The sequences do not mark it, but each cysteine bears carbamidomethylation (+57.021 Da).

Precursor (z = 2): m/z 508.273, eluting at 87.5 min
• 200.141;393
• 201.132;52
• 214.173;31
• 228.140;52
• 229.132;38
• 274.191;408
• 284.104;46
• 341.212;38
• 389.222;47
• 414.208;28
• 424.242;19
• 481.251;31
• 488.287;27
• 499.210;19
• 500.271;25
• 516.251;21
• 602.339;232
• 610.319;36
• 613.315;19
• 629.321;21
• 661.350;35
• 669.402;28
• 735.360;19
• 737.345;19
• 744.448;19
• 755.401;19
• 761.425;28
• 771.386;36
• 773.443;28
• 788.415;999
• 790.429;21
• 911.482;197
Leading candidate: NIWNVDVR - very high
Mods: none | Chemical formula: C45H70N14O13 | Explained intensity: 72%
Peak annotations: 274.191 y2 | 389.222 y3 | 488.287 y4 | 602.339 y5 | 788.415 y6 | 228.140 b2 | 771.386 y6-NH3 | 200.141 a2

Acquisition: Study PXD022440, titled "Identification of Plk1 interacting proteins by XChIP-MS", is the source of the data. The origin of the sample is Xenopus laevis. The study asks which chromatin-bound and nuclear proteins interact with Polo-like kinase 1 during unperturbed DNA replication in Xenopus egg extracts. Sperm nuclei replicated in extract for 15 or 60 minutes were cross-linked, their chromatin was sheared, and it was immunoprecipitated with anti-Plk1 or pre-immune control serum before shotgun proteomics. Sample details: material: chromatin immunoprecipitate from sperm nuclei replicated in egg extract; extract: formaldehyde cross-linked chromatin immunoprecipitation, in-gel tryptic digest. The protease here was trypsin. The mass spectrometer used for acquisition was TripleTOF 4600.